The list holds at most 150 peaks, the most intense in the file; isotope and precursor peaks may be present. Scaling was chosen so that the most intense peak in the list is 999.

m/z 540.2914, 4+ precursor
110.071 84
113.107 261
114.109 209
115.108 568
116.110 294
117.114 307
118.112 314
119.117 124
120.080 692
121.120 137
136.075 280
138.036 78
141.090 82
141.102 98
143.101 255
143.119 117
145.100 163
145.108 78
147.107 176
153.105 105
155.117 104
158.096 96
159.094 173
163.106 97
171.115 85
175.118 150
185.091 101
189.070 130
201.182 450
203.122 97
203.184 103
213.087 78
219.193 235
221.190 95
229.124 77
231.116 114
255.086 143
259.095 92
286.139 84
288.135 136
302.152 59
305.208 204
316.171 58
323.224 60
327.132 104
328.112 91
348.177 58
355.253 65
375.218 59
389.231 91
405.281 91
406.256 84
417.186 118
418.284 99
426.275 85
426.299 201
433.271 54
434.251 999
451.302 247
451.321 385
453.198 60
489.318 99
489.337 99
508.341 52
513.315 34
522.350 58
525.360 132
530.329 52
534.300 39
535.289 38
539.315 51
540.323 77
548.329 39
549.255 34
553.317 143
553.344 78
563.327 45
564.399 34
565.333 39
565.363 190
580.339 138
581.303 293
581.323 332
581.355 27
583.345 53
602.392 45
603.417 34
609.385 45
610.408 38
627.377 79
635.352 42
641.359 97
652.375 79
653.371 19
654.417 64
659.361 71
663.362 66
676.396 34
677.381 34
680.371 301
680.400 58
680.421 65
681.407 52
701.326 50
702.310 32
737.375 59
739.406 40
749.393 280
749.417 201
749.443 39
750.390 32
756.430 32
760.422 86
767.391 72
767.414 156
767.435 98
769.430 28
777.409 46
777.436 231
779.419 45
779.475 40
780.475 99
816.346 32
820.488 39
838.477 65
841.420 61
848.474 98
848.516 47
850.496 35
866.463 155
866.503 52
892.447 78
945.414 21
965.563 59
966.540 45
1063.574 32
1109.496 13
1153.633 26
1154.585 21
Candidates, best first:
#1 [+304.2054]-EFVSVVMGIDPDNK[+304.2054]	99%
Chemical formula: C82[13C]14H156N22[15N]2O29S | Intensity explained: 35% | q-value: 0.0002
Peak assignments: 113.107 reporter ion; 114.109 reporter ion; 115.108 reporter ion; 116.110 reporter ion; 117.114 reporter ion; 118.112 reporter ion; 119.117 reporter ion; 121.120 reporter ion; 286.139 internal GID; 302.152 internal MGI; 327.132 internal PDN; 389.231 y(4)^2; 406.256 a(1); 434.251 b(1); 451.321 y(1); 548.329 y(2)-NH3; 565.363 y(2); 581.323 b(2); 663.362 y(3)-NH3; 680.400 b(3); 681.407 b(3)+i; 749.417 b(4)-H2O; 760.422 y(4)-NH3; 767.414 b(4); 777.436 y(4); 848.474 b(5)-H2O; 866.503 b(5); 965.563 b(6); 1153.633 b(8)

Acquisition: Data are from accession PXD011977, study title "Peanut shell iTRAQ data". Sample source (organism): Arachis hypogaea. Sample details: run type: fraction series; material: shell; extract: high-pH reversed-phase peptide fraction; itraq channels: mixed treatment conditions. Protein cleavage by trypsin. MS/MS acquired on TripleTOF 5600.